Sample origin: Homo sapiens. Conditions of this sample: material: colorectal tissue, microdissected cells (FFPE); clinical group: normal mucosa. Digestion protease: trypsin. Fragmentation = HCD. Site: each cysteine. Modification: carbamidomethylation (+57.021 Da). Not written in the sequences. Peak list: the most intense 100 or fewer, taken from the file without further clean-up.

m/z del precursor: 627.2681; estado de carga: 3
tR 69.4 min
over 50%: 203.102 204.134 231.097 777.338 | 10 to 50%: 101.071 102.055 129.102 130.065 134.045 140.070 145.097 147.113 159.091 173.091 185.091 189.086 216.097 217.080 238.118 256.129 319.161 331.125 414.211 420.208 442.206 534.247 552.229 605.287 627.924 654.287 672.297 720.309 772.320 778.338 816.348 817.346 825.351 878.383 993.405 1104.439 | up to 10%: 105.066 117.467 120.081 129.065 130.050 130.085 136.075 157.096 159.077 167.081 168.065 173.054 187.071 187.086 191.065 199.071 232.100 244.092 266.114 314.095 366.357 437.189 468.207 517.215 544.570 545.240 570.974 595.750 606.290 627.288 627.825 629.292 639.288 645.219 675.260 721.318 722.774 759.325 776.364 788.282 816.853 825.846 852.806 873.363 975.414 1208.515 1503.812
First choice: TEPSAWSQDTGDANTN[Deamidated]GK
Certainty: 99%
Modified residues: deamidation on N16 | Monoisotopic mass: 1878.7868 Da | Share of listed intensity explained: 76% | Backbone bonds with an ion: 13 of 17 | Precursor neutral mass: 1878.782 Da
Ion assignments:
m/z 101.071: immonium Q
m/z 102.055: immonium E
m/z 129.102: y_1-H2O
m/z 130.085: y_1-NH3
m/z 147.113: y_1
m/z 157.096: int. PS-CO
m/z 159.077: int. SA
m/z 159.091: immonium W
m/z 167.081: int. PS-H2O
m/z 173.054: int. GD
m/z 185.091: int. PS
m/z 187.071: int. DA
m/z 189.086: int. DT-CO
m/z 199.071: int. DT-H2O
m/z 203.102: a_2
m/z 204.134: y_2
m/z 216.097: int. SQ
m/z 217.080: int. DT
m/z 231.097: b_2
m/z 232.100: b_2 isotope
m/z 238.118: int. PSA-H2O
m/z 244.092: int. QD
m/z 256.129: int. PSA
m/z 319.161: y_3
m/z 331.125: int. SQD
m/z 420.208: y_4
m/z 442.206: int. PSAW
m/z 468.207: b_5-H2O
m/z 517.215: y_5-NH3
m/z 534.247: y_5
m/z 552.229: y_11-H2O++
m/z 595.750: y_12-H2O++
m/z 605.287: y_6
m/z 606.290: y_6 isotope
m/z 654.287: b_6-H2O
m/z 672.297: b_6
m/z 720.309: y_7
m/z 721.318: y_7 isotope
m/z 759.325: b_7
m/z 777.338: y_8
m/z 778.338: y_8 isotope
m/z 816.348: y_16-H2O++
m/z 816.853: y_16-H2O++ isotope
m/z 825.351: y_16++
m/z 825.846: y_16++ isotope
m/z 878.383: y_9
m/z 975.414: y_10-H2O
m/z 993.405: y_10
m/z 1104.439: y_11-NH3
m/z 1208.515: y_12